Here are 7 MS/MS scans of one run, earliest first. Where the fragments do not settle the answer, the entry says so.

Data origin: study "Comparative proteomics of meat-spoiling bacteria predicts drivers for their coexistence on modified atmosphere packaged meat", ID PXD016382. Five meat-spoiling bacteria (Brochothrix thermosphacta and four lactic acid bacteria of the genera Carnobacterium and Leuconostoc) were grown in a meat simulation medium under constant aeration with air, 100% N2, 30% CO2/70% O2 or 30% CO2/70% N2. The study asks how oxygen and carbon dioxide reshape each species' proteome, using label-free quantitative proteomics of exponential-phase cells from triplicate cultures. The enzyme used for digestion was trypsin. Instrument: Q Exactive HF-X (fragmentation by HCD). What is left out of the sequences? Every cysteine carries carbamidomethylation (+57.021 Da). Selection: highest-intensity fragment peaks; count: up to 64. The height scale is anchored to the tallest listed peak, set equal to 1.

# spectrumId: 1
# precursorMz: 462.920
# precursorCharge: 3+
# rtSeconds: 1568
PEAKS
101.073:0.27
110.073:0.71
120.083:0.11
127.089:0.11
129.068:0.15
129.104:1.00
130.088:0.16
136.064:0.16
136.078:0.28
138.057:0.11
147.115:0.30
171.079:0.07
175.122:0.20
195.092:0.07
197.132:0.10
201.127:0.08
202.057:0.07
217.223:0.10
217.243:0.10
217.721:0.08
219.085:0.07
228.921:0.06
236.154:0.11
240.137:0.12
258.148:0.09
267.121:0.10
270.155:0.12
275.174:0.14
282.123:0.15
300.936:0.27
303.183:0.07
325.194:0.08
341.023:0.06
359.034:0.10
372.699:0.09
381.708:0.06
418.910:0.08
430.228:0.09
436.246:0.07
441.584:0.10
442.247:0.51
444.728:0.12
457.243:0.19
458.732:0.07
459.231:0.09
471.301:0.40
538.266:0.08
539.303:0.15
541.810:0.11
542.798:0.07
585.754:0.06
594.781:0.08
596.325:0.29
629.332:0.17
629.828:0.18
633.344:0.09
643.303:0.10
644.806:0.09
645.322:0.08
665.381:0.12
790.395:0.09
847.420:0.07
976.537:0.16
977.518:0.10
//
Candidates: {"KM(ox)FEAVGHPVQK": "highly likely, 90%"}
Backbone bonds with an ion: 5 of 11; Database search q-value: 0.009; Source protein: Pseudouridine synthase (rluB, A0A1D2LJ05); Organism: Brochothrix thermosphacta
Peaks accounted for:
| m/z | ion |
|---|---|
| 101.073 | Imm-Q |
| 110.073 | Imm-H |
| 120.083 | Imm-F |
| 129.104 | y1-H2O |
| 130.088 | y1-NH3 |
| 147.115 | y1 |
| 236.154 | y4^2 |
| 258.148 | y2-NH3 |
| 275.174 | y2 |
| 325.194 | internal PVQ |
| 441.584 | parent-CH4SO^3 |
| 457.243 | parent-NH3^3 |
| 458.732 | b8^2 |
| 471.301 | y4 |
| 629.828 | y11^2 |
| 665.381 | y6 |

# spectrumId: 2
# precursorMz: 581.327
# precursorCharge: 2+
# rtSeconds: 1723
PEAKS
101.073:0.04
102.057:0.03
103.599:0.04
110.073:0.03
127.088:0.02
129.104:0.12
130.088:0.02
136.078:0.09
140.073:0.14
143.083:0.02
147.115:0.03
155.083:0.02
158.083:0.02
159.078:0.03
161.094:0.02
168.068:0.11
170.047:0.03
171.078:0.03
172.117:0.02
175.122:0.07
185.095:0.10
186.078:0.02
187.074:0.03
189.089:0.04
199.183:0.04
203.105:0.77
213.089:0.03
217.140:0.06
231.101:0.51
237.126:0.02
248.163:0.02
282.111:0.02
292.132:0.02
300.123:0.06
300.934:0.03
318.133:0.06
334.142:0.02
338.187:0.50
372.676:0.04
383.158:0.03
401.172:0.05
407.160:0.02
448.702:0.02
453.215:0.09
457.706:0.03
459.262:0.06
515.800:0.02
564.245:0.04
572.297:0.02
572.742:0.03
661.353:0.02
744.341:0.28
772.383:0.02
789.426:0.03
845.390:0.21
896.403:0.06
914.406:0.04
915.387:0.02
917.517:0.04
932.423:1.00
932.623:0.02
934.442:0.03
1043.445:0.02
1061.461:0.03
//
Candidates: {"MLKQDALNTK": "highly likely, 90%"}
Backbone bonds with an ion: 6 of 9; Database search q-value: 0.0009
Peaks accounted for:
| m/z | ion |
|---|---|
| 101.073 | Imm-Q |
| 129.104 | y1-H2O |
| 130.088 | y1-NH3 |
| 147.115 | y1 |
| 217.140 | a2 |
| 248.163 | y2 |
| 459.262 | y8^2 |
| 515.800 | y9^2 |
| 661.353 | y6 |
| 772.383 | y7-NH3 |
| 789.426 | y7 |
| 917.517 | y8 |
Likely co-fragmented peptide: TESTYQDYR [z=2] - y1 175.122, b2 231.101, b3 318.133, y2 338.187, y3 453.215, y5 744.341, y6 845.390, y7 932.423, y8 1061.461

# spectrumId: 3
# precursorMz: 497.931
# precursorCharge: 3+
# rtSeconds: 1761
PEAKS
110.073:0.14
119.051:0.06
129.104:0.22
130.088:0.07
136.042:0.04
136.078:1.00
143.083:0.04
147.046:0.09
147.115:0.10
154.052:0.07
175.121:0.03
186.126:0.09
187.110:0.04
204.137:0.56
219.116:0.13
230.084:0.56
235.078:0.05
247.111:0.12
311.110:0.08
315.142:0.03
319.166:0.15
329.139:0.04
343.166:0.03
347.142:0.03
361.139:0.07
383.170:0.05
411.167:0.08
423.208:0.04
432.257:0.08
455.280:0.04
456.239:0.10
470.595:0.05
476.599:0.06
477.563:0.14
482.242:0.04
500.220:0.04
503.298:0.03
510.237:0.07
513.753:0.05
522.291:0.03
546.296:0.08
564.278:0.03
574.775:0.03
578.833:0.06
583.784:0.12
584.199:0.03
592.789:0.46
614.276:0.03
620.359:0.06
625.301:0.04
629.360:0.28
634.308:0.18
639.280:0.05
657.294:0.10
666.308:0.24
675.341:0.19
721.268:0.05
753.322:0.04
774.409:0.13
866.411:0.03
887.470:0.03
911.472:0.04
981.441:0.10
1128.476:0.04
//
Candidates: {"SM(ox)TLRPEGTASVAR": "highly likely, 90%"}
Backbone bonds with an ion: 7 of 13; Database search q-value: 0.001; Source protein: Histidine--tRNA ligase (hisS, A0A1D2L7L8); Organism: Brochothrix thermosphacta
Peaks accounted for:
| m/z | ion |
|---|---|
| 175.121 | y1 |
| 235.078 | b2 |
| 432.257 | y4 |
| 476.599 | parent-CH4SO^3 |
| 503.298 | y5 |
| 522.291 | y10^2 |
| 578.833 | y11^2 |
| 620.359 | y12-H2O^2 |
| 629.360 | y12^2 |
| 887.470 | y9 |
Likely co-fragmented peptide: YM(ox)GTDHVENIDGK [z=3] - y1 147.115, y2 204.137, b2 311.110, y3 319.166, y5 546.296, y6 675.341, b6 721.268, y7 774.409, y8 911.472

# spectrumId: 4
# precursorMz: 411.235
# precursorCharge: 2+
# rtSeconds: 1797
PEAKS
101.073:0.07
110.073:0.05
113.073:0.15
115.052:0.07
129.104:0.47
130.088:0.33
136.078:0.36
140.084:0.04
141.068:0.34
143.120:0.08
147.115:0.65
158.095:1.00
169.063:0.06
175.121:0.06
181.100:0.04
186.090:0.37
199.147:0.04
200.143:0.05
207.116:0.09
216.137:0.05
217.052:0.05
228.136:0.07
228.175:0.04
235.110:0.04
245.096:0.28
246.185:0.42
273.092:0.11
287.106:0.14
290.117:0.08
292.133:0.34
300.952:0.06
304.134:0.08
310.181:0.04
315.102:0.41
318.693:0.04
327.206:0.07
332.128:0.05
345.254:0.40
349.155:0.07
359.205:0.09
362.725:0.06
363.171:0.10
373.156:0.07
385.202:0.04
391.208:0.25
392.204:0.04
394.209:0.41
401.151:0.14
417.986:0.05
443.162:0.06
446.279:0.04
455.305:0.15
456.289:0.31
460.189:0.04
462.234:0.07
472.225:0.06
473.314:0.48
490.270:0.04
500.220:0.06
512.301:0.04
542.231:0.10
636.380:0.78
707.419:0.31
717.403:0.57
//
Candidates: {"NAYQVVK": "almost certain, 99%"}
Backbone bonds with an ion: 6 of 6; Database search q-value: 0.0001; Source protein: UPF0342 protein BTBSAS_90085 (yheA, A0A1D2L2L8); Organism: Brochothrix thermosphacta
Peaks accounted for:
| m/z | ion |
|---|---|
| 101.073 | Imm-Q |
| 129.104 | y1-H2O |
| 130.088 | y1-NH3 |
| 136.078 | Imm-Y |
| 147.115 | y1 |
| 158.095 | a2 |
| 169.063 | b2-NH3 |
| 186.090 | b2 |
| 199.147 | internal VV |
| 200.143 | internal QV-CO |
| 207.116 | internal AY-CO |
| 228.136 | internal QV |
| 228.175 | y2-H2O |
| 235.110 | internal AY |
| 246.185 | y2 |
| 292.133 | internal YQ |
| 310.181 | y5-NH3^2 |
| 318.693 | y5^2 |
| 327.206 | internal QVV |
| 332.128 | b3-NH3 |
| 345.254 | y3 |
| 349.155 | b3 |
| 363.171 | internal AYQ |
| 455.305 | y4-H2O |
| 456.289 | y4-NH3 |
| 460.189 | b4-NH3 |
| 473.314 | y4 |
| 490.270 | internal YQVV |
| 636.380 | y5 |
| 707.419 | y6 |

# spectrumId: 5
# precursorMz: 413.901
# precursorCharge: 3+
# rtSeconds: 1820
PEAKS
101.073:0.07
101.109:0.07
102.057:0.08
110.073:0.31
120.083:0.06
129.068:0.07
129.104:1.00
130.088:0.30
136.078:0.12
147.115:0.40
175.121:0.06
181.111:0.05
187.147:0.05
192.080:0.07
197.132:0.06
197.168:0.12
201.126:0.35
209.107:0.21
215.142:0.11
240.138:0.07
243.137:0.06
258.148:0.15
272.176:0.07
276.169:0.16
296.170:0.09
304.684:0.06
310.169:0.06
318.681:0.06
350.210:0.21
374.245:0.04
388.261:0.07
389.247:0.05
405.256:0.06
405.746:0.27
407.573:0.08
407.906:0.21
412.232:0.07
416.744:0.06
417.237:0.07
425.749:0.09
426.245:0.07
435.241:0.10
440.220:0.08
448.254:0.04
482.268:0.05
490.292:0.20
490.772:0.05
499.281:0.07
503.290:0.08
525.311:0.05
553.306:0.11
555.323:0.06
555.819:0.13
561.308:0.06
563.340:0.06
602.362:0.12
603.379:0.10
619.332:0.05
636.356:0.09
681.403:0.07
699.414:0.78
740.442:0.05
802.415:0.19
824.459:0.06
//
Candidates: {"TNGSHEIIIQK": "about even, 60%"}
Peaks accounted for:
| m/z | ion |
|---|---|
| 110.073 | Imm-H |
| 130.088 | y1-NH3 |
| 147.115 | y1 |
| 258.148 | y2-NH3 |
| 388.261 | y3 |
| 561.308 | y10-NH3^2 |

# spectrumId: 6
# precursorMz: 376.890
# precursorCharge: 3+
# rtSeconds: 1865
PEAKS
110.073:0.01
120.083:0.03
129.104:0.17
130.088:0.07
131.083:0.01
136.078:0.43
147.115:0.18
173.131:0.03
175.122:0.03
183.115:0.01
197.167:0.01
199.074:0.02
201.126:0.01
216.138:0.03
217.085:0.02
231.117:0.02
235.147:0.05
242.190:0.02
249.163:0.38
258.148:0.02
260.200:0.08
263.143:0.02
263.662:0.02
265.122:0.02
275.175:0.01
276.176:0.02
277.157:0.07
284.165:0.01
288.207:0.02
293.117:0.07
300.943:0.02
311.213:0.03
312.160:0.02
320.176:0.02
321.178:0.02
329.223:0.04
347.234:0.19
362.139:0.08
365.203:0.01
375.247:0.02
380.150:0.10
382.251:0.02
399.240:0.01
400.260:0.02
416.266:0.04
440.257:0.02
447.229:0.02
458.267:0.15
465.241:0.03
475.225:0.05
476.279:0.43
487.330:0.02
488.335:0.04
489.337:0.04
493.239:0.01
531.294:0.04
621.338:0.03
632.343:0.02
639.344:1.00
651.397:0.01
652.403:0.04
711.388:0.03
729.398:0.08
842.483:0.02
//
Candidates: {"ASKLPTDQIR": "highly likely, 90%"}
Backbone bonds with an ion: 7 of 9; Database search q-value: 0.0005; Source protein: Carbamoyl phosphate synthase small chain (pyrAA, A0A1D2JX70); Organism: Brochothrix thermosphacta
Peaks accounted for:
| m/z | ion |
|---|---|
| 131.083 | a2 |
| 175.122 | y1 |
| 249.163 | b5^2 |
| 288.207 | y2 |
| 365.203 | y6^2 |
| 382.251 | b4-H2O |
| 399.240 | y3-NH3 |
| 400.260 | b4 |
| 416.266 | y3 |
| 531.294 | y4 |
| 632.343 | y5 |
| 711.388 | y6-H2O |
| 729.398 | y6 |
| 842.483 | y7 |

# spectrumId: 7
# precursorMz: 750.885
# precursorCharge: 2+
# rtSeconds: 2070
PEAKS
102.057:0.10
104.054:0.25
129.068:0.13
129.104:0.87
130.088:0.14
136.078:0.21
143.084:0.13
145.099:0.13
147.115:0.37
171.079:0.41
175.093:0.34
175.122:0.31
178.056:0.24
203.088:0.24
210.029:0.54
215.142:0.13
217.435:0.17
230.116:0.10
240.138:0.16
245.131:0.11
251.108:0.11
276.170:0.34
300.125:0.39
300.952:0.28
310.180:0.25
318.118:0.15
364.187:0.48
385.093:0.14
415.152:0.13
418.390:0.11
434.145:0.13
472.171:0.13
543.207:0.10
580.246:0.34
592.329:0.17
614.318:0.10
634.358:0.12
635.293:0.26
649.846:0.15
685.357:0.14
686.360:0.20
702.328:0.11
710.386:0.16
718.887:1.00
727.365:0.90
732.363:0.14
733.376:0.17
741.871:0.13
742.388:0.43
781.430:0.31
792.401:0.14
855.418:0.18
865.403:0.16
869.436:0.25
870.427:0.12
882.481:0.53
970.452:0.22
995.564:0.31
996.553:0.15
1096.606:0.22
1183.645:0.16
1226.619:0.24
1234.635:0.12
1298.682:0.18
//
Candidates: {"MADSTLTFQSGSKK": "almost certain, 99%"}
Backbone bonds with an ion: 9 of 13; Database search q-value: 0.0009
Peaks accounted for:
| m/z | ion |
|---|---|
| 104.054 | Imm-M |
| 129.104 | y1-H2O |
| 130.088 | y1-NH3 |
| 147.115 | y1 |
| 175.093 | a2 |
| 203.088 | b2 |
| 318.118 | b3 |
| 592.329 | y11^2 |
| 634.358 | y6 |
| 649.846 | y12^2 |
| 685.357 | y13^2 |
| 702.328 | b7-H2O |
| 741.871 | parent-H2O^2 |
| 781.430 | y7 |
| 882.481 | y8 |
| 995.564 | y9 |
| 1096.606 | y10 |
| 1183.645 | y11 |
| 1298.682 | y12 |